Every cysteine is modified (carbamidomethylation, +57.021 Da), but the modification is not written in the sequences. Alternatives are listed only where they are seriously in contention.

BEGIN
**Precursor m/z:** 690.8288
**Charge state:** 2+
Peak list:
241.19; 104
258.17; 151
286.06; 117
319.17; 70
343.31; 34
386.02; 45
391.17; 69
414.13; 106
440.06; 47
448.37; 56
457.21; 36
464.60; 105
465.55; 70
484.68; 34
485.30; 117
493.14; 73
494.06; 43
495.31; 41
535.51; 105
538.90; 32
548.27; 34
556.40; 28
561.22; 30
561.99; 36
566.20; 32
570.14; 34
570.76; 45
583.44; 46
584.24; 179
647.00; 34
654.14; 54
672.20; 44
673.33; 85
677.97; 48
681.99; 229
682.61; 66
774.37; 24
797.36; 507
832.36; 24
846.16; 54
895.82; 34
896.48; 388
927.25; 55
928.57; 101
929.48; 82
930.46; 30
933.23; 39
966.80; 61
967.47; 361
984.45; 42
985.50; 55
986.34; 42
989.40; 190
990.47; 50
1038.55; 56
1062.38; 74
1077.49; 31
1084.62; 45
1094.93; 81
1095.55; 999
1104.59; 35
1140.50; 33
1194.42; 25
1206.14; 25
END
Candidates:
#1 WVGAAVDFSEGSR	0.99
Modified residues: none
Precursor error: -2.8 ppm
Cleavages seen: 8 of 12
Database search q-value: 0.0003
Observed mass: 1379.643 Da
Marked peaks: 1095.55 -> y11, 797.36 -> y7, 896.48 -> y8, 967.47 -> y9, 681.99 -> precursor-H2O++, 584.24 -> b6, 258.17 -> a2, 286.06 -> b2, 485.30 -> b5, 414.13 -> b4, 535.51 -> y5, 1062.38 -> b10, 319.17 -> y3, 1038.55 -> y10, 448.37 -> y4, 457.21 -> a5, 343.31 -> b3, 566.20 -> b6-H2O, 1077.49 -> y11-H2O

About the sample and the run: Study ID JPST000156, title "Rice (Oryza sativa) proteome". The analysed material came from Oryza sativa. Experimental condition: material: undifferentiated cultured cells; extract: tryptic digest; fraction: IEF fraction 1. Peptides were produced with trypsin as the protease. Instrument for these spectra: LTQ Orbitrap. Fragment m/z values are accurate only to about 0.5.